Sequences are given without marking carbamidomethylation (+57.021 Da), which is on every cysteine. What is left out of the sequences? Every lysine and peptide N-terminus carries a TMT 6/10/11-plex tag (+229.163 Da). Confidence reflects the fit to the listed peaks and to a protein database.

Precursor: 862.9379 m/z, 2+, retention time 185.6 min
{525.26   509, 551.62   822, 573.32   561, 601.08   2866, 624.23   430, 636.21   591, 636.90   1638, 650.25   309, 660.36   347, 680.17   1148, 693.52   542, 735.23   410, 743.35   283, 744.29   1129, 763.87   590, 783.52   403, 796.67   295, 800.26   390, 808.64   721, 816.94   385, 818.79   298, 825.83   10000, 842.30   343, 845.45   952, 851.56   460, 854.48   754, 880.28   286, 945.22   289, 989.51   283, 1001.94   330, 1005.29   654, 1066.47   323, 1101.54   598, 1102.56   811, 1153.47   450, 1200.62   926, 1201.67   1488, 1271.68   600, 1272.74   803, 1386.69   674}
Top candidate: LTESPCALVASQYG
Confidence: highly likely
Not ruled out: nothing close
Modifications: only the fixed ones; Error: -2.4 ppm; Share of listed intensity explained: 11%; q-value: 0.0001; Taxon: Rattus norvegicus; Peptide ends: one end was not made by the enzyme; Order taken from the database: L1-E3, P5-L8, S11-G14
Peak labels: y5 at 525.26, b3 at 573.32, y6 at 624.23, b4 at 660.36, b8 at 1101.54, b9 at 1200.62, b10 at 1271.68

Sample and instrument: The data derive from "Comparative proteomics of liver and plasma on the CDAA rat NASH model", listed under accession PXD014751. The sample was taken from Rattus norvegicus. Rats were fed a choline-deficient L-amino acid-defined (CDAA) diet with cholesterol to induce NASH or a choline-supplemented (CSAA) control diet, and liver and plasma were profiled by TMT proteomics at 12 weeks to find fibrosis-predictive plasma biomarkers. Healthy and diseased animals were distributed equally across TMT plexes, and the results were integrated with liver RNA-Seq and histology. Conditions of this sample: strain: Han Wistar (RjHan:WI); time: 12 weeks on diet; diet: CDAA and CSAA animals mixed in one TMT plex. Protease: trypsin. How were the spectra acquired? On Orbitrap Fusion Lumos, using CID. Fragment m/z values are accurate only to about 0.5.